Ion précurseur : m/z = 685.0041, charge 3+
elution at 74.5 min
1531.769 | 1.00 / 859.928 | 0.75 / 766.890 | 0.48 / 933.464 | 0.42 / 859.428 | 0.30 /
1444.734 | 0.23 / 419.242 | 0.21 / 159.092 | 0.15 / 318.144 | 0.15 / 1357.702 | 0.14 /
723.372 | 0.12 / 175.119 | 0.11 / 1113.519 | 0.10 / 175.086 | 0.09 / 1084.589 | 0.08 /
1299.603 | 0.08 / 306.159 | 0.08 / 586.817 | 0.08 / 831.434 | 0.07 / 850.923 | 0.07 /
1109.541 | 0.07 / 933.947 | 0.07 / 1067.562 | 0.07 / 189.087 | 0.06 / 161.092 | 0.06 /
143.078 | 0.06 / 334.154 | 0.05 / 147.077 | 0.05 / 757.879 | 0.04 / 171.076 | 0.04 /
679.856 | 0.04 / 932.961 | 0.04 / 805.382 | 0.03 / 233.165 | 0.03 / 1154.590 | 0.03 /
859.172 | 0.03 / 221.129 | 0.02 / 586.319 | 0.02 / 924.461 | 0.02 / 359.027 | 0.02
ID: STFWSSWSPRPSLDLMR
Posterior probability: 0.99
Competing matches: none
Molecular formula: C93H137N25O26S; Calculated monoisotopic mass: 2051.9887 Da; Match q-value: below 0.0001; Source protein: Glucose-methanol-choline oxidoreductase C-terminal domain-containing protein (SMACR_03855, A0A8S9A519); Position in protein: 162-178; Protein's organism: Sordaria macrospora
Assigned peaks:
ion	m/z
imm W	159.092
a2+	161.092
b2-H2O+	171.076
y1+	175.119
b2+	189.087
y2+	306.159
b3-H2O+	318.144
int FW	334.154
y3+	419.242
y10++	586.319
y13-NH3++	757.879
y7+	831.434
y14++	859.428
y15++	932.961
y9-NH3+	1067.562
y9+	1084.589
y10-NH3+	1154.590
y11+	1357.702
y12+	1444.734
y13+	1531.769

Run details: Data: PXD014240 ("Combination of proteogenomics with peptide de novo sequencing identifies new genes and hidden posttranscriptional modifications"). The specimen is from Sordaria macrospora. Experimental condition: strain: R19027 (wild type); genotype: wild type; genome: PRJNA391581; material: mycelium; time: 7 days; medium: BMM liquid medium; method: trypsin digestion, pH 8. The peptides result from digestion with trypsin.